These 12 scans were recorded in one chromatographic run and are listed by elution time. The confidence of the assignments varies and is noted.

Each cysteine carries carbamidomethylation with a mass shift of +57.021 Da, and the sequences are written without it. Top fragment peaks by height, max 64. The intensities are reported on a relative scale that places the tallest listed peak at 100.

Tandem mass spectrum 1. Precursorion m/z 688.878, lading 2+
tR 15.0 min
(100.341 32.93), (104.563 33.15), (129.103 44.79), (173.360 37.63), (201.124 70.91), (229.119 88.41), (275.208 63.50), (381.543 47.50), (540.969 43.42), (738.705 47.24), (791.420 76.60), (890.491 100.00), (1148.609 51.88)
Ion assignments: 890.491 y(8)+, 229.119 b(2)+, 791.420 y(7)+, 201.124 a(2)+, 275.208 y(2)+, 129.103 y(1)-H2O+
Candidate sequences:
  VEASVVSEGKDKK picked at isotope +1 90%
Modified residues: none; Molecular formula: C58H102N16O22; Bond coverage: 4 of 12; Source protein: Large ribosomal subunit protein bL21 (rplU, B0MCC4); Order not shown by the fragments: V1-E2, A3-V5, S7-D11

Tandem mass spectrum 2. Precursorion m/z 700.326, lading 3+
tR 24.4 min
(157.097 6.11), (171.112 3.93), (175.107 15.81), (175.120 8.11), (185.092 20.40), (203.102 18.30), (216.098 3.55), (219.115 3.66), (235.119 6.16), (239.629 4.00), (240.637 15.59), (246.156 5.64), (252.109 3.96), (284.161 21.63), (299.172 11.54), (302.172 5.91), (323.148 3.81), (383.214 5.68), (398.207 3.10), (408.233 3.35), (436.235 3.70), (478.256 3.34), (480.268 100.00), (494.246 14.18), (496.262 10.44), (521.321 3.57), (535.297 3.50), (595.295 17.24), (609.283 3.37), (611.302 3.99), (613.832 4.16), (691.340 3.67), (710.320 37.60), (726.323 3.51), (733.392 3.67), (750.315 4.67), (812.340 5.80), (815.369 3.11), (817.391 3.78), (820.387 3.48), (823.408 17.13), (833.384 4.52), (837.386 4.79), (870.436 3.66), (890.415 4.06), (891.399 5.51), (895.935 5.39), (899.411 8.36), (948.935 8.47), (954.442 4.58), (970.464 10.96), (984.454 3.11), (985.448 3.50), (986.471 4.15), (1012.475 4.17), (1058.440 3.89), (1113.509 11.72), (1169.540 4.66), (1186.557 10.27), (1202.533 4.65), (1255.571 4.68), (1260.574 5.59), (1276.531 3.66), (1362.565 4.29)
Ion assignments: no assignments
Candidate sequences: not identified

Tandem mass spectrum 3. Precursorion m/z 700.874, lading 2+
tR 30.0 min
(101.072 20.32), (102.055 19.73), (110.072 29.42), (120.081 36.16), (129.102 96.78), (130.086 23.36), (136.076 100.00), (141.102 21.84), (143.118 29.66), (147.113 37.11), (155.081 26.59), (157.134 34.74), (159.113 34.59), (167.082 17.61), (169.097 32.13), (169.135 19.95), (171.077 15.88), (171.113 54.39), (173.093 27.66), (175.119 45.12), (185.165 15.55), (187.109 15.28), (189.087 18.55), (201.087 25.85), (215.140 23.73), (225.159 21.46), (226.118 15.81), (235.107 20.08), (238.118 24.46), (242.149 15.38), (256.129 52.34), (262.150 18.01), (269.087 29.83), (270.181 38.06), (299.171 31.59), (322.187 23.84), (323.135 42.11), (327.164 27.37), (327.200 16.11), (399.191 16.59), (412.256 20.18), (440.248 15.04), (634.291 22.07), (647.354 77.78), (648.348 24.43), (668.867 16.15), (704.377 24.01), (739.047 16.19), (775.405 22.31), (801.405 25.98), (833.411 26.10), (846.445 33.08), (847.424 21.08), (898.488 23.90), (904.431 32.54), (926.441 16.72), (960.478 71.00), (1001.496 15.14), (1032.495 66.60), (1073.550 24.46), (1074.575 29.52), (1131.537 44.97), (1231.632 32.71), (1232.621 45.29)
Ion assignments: 647.354 y(5)+, 960.478 y(8)+, 256.129 b(3)+, 175.119 y(1)+, 120.081 F immonium, 846.445 y(7)+, 1231.632 y(11)+, 169.097 b(2)+, 299.171 a(4)+, 327.164 b(4)+, 833.411 b(9)-NH3+, 238.118 b(3)-H2O+, 322.187 y(2)+, 775.405 y(6)+, 141.102 a(2)+, 101.072 Q immonium, 412.256 a(5)+, 102.055 E immonium, 440.248 b(5)+
Candidate sequences:
  APSALNAQPVEFR picked at isotope +1 99%
Modified residues: none; Molecular formula: C62H98N18O19; Bond coverage: 9 of 12; Source protein: Putative nitroreductase TM1586 domain-containing protein (ANACAC_02464, B0MFC9); Order not shown by the fragments: A1-P2, P9-E11

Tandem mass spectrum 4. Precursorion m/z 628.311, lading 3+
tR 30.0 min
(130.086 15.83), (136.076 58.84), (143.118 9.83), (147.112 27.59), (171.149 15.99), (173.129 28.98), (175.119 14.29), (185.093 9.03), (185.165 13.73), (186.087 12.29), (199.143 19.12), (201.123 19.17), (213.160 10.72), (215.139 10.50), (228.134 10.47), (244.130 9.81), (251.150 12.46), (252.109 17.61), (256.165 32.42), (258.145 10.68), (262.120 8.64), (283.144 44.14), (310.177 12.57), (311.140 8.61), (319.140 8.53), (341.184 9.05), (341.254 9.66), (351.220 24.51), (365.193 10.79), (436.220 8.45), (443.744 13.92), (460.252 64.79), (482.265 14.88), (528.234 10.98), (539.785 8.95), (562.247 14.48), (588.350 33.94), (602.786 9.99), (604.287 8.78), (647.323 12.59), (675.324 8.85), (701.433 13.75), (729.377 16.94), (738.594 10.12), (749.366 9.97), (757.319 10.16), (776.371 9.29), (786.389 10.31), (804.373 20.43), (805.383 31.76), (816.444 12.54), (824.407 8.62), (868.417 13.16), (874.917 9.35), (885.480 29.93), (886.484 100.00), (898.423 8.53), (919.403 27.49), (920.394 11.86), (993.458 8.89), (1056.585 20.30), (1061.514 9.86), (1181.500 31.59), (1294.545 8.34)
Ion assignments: 460.252 y(4)+, 136.076 Y immonium, 283.144 a(2)+, 588.350 y(5)+, 805.383 b(6)+ isotope, 1181.500 b(9)+, 147.112 y(1)+, 919.403 b(7)+, 351.220 y(6)++, 804.373 b(6)+, 252.109 internal NH, 729.377 y(12)++, 130.086 y(1)-NH3+, 482.265 y(8)++, 562.247 b(4)+, 701.433 y(6)+, 868.417 b(14)++, 816.444 y(7)+, 251.150 internal HL, 186.087 internal GQ, 365.193 internal NHL, 258.145 y(2)-NH3+, 786.389 y(13)++, 1061.514 y(9)-NH3+, 776.371 a(6)+, 539.785 y(9)++, 675.324 b(5)+, 311.140 b(2)+
Candidate sequences:
  FYNHLEDFDIKGQQK picked at isotope +1 99%
Modified residues: none; Molecular formula: C86H124N22O26; Bond coverage: 11 of 14; Source protein: Cof-like hydrolase (ANACAC_00910, B0MBW7); Order not shown by the fragments: F1-Y2, G12-Q14

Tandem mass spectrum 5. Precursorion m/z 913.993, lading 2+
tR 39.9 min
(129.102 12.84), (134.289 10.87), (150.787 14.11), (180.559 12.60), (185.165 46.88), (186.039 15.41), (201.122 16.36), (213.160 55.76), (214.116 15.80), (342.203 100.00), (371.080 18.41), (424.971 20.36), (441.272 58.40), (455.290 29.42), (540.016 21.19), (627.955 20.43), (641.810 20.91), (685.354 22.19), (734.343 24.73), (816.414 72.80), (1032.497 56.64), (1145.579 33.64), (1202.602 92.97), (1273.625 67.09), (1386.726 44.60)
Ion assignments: 342.203 b(3)+, 1202.602 y(11)+, 816.414 y(7)+, 1273.625 y(12)+, 441.272 b(4)+, 1032.497 y(9)+, 213.160 b(2)+, 185.165 a(2)+, 1386.726 y(13)+, 1145.579 y(10)+, 685.354 y(13)-NH3++, 201.122 internal TV, 129.102 y(1)-H2O+
Candidate sequences:
  LVEVIAGIN(deam)TPQETVDK 95%
Modified residues: deamidation on N9; Molecular formula: C80H135N19O29; Bond coverage: 8 of 16; Source protein: 3-hydroxybutyryl-CoA dehydrogenase (ANACAC_00254, B0M9N2); Order not shown by the fragments: L1-V2, N9-T10, P11-K17

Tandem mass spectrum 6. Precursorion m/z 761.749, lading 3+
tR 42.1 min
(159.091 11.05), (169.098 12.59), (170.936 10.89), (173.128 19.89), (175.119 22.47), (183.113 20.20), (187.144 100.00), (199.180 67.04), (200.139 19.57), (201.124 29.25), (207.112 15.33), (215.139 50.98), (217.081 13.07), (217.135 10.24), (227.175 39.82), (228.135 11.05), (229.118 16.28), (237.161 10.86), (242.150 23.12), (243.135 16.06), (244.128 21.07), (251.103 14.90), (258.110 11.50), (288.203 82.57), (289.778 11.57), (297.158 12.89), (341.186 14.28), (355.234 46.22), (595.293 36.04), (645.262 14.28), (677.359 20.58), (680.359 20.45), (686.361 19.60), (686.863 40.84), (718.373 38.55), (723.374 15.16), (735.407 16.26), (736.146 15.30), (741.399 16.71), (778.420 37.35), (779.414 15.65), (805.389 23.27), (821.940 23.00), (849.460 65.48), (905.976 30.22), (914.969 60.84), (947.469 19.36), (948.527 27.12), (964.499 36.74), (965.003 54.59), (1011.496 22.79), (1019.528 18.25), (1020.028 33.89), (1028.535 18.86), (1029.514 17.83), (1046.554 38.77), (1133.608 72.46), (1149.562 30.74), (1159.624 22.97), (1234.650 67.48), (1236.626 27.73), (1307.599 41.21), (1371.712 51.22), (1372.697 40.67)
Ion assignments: 1133.608 y(12)+, 1234.650 y(13)+, 199.180 a(2)+, 849.460 y(8)+, 914.969 y(19)++, 965.003 y(20)++ isotope, 1371.712 y(14)+, 355.234 b(3)+, 686.863 y(14)++ isotope, 227.175 b(2)+, 778.420 y(7)+, 964.499 y(20)++, 1020.028 y(21)-NH3++, 201.124 internal SI, 948.527 y(9)+, 242.150 internal LQ, 821.940 y(17)++, 175.119 y(1)+, 677.359 y(14)-H2O++, 183.113 internal SI-H2O, 173.128 internal SI-CO, 686.361 y(14)++, 200.139 internal QV-CO, 1028.535 y(21)++, 1019.528 y(21)-H2O++, 258.110 internal GEA, 228.135 internal QV
Candidate sequences:
  LLQVGEASIHTGGAVANTGLAFR picked at isotope +1 99%
Modified residues: none; Molecular formula: C100H164N30O31; Bond coverage: 11 of 22; Source protein: Kinase, PfkB family (ANACAC_03118, B0MI06); Order not shown by the fragments: G5-E6, A7-I9, G12-A14, N17-F22

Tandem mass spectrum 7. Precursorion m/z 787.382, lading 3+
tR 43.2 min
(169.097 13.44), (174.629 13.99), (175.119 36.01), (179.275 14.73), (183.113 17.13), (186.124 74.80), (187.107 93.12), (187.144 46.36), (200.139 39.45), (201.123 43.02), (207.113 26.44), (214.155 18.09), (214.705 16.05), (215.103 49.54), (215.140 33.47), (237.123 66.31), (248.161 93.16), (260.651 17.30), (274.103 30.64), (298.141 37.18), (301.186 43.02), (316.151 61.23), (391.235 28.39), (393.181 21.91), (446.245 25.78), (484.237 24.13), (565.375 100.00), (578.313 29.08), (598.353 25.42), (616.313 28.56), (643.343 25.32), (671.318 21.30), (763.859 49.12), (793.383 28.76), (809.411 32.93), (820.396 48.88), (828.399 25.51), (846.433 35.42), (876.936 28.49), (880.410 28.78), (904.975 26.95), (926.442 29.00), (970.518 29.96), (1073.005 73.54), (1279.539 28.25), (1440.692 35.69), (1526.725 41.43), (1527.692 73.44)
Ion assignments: 248.161 y(2)+, 187.107 a(2)+, 316.151 b(3)+, 215.103 b(2)+, 763.859 y(14)++, 820.396 y(15)++, 298.141 b(3)-H2O+, 876.936 y(16)++
Candidate sequences:
  DVTYQILSGSDEGENFKLDTK picked at isotope +1 90%
Modified residues: none; Molecular formula: C102H159N25O39; Bond coverage: 6 of 20; Source protein: LytR family transcriptional regulator (ANACAC_03248, B0MH11); Order not shown by the fragments: D1-V2, Y4-Q5, S8-D19, T20-K21

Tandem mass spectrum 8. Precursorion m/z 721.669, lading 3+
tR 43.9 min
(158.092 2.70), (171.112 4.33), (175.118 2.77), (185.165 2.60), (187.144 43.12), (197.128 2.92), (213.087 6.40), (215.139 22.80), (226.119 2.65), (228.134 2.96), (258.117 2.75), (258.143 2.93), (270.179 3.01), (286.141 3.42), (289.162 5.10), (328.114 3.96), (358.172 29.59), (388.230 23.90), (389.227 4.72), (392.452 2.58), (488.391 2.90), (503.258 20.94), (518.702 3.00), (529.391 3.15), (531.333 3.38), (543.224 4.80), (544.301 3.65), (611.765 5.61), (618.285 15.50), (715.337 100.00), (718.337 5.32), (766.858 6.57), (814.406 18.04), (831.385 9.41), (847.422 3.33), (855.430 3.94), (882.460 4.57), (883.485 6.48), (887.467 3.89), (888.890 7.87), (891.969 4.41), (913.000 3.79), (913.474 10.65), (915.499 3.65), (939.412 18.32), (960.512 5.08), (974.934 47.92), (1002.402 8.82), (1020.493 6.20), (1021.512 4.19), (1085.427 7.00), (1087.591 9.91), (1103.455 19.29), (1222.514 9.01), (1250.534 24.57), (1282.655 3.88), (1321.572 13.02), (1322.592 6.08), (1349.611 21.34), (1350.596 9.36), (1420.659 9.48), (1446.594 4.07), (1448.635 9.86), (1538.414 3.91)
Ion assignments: 715.337 y(7)+, 974.934 y(18)++, 187.144 a(2)+, 358.172 y(7)++, 1250.534 b(11)+, 388.230 y(4)+, 215.139 b(2)+, 503.258 y(5)+, 1103.455 b(10)+, 939.412 y(17)++, 814.406 y(8)+, 618.285 y(6)+, 913.474 y(9)+, 831.385 y(15)++, 1002.402 b(9)+, 888.890 y(16)++, 1085.427 b(10)-H2O+, 766.858 y(14)++, 213.087 internal PD, 289.162 y(3)+, 328.114 internal PDD, 197.128 b(2)-H2O+, 175.118 y(1)+, 158.092 y(1)-NH3+
Candidate sequences:
  TLATDEGYETFVVPDDVGGR and a sodium ion in place of a proton (+21.982 Da), position not fixed by the fragments 90%
Source protein: Glucose-6-phosphate isomerase (pgi, B0MH85)

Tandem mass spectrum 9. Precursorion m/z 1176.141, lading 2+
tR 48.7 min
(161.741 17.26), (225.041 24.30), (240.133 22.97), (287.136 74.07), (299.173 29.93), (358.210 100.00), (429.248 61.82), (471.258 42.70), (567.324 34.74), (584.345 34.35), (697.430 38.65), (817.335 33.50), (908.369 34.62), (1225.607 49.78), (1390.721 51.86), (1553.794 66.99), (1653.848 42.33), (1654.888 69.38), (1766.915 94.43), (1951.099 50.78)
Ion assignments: 358.210 y(3)+, 1766.915 y(16)+, 287.136 b(3)+, 429.248 y(4)+, 471.258 b(5)+, 1653.848 y(15)+, 697.430 b(7)+, 567.324 b(6)-NH3+, 584.345 b(6)+, 299.173 internal ANI
Candidate sequences:
  TANIALLTYADGEKAYIIAPNK picked at isotope +1 90%
Modified residues: none; Molecular formula: C107H172N26O33; Bond coverage: 6 of 21; Source protein: Large ribosomal subunit protein uL2 (rplB, B0MGU0); Order not shown by the fragments: T1-N3, I4-A5, T8-I18, P20-K22

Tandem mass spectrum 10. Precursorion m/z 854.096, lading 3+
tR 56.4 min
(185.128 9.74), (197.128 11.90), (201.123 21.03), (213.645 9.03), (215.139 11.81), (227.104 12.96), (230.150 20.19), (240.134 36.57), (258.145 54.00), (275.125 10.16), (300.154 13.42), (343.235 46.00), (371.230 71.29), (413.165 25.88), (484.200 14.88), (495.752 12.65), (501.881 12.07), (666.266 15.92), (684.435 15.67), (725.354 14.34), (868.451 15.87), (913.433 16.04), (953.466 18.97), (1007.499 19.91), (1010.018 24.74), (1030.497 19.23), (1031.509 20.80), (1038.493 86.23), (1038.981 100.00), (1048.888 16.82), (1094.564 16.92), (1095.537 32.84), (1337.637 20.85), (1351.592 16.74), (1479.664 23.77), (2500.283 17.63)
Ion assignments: 1038.493 y(19)++, 371.230 b(4)+, 258.145 b(3)+, 343.235 a(4)+, 240.134 b(3)-H2O+, 413.165 internal PEAD, 1479.664 y(13)+, 201.123 b(2)+, 230.150 a(3)+, 913.433 y(9)+, 300.154 internal DAI
Candidate sequences:
  LSGIIPEADAIQYM(ox)KDAATASYSK picked at isotope +1 85%
Modified residues: oxidation on M14; Molecular formula: C112H179N27O39S; Bond coverage: 6 of 23; Source protein: Pyruvate:ferredoxin oxidoreductase (nifJ, B0MBA7); Order not shown by the fragments: L1-S2, P6-I11, Q12-K15, D16-K24

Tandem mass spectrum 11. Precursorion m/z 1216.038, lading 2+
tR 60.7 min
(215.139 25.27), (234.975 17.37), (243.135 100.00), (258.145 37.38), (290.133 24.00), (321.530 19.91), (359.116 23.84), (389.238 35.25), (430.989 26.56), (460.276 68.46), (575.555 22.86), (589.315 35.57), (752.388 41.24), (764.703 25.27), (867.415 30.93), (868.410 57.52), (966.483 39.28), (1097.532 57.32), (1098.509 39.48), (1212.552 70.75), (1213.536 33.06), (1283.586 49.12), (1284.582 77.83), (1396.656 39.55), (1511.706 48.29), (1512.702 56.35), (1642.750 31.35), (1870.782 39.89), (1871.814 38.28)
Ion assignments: 243.135 b(2)+, 1284.582 y(11)+ isotope, 1212.552 y(10)+, 460.276 y(4)+, 1097.532 y(9)+, 1512.702 y(13)+ isotope, 1283.586 y(11)+, 1511.706 y(13)+, 752.388 y(6)+, 1396.656 y(12)+, 966.483 y(8)+, 258.145 y(2)-H2O+, 589.315 y(5)+, 389.238 y(3)+, 867.415 y(7)+, 215.139 a(2)+
Candidate sequences:
  IEMWDNEDLADMVDYEALEK picked at isotope +2 95%
  IEMWDN(deam)EDLADMVDYEALEK picked at isotope +1 5%
Deamidation and a 13C precursor both add about 1 Da.
Modified residues: none; Molecular formula: C105H157N23O39S2; Bond coverage: 12 of 19; Source protein: Pyruvate:ferredoxin oxidoreductase (nifJ, B0MBA7); Order not shown by the fragments: I1-E2, M3-E7, L18-K20

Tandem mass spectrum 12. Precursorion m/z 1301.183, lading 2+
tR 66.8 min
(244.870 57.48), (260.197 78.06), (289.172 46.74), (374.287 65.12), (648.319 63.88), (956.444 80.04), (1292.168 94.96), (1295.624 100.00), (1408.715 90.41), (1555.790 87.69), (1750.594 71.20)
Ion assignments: 1295.624 b(11)+, 1292.168 p-NH3++, 1408.715 b(12)+, 1555.790 b(13)+, 956.444 b(8)+, 260.197 y(2)+, 648.319 b(11)++
Candidate sequences:
  NLDVNERDPLEIFVDEDTIILK picked at isotope +1 60%

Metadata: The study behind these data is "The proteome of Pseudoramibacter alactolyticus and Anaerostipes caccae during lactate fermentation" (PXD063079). Species in the dataset: Anaerostipes caccae and Pseudoramibacter alactolyticus. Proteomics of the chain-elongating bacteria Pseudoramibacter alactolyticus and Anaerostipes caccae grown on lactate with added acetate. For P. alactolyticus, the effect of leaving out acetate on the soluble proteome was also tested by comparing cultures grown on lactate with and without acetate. Conditions of this sample: material: cells; time: mid-exponential phase. Proteins were subjected to digestion with trypsin. Setup: Q Exactive, HCD.